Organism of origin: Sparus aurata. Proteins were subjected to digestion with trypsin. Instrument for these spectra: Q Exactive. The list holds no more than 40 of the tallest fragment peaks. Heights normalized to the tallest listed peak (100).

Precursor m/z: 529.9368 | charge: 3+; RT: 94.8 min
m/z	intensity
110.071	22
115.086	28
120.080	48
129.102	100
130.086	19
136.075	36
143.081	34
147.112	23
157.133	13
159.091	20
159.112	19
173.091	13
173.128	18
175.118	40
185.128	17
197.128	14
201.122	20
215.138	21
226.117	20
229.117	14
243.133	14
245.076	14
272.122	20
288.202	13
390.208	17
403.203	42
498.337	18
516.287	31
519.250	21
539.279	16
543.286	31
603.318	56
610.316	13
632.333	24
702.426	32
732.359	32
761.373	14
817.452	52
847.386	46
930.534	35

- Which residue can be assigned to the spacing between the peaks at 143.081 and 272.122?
  It works out to 129.041, which fits glutamate (E) (residue mass 129.043).

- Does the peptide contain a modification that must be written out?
  No, there is none to report.

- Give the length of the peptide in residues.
  Residues: 15.

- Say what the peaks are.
  a2	115.086
b2	143.081
y1	175.118
b3	272.122
y3	403.203
y4	516.287
b6-H2O	539.279
y5	603.318
b7-H2O	610.316
y6	732.359
y7	847.386

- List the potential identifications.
  AAELATALDESLNNR
Confidence: firm, 99%
Other candidates: n/a
Probable second peptide in the scan: KLDGFPLLR, charge 2, m/z 529.82; its peaks: y2 288.202, y4 498.337, y6 702.426, y7 817.452, y8 930.534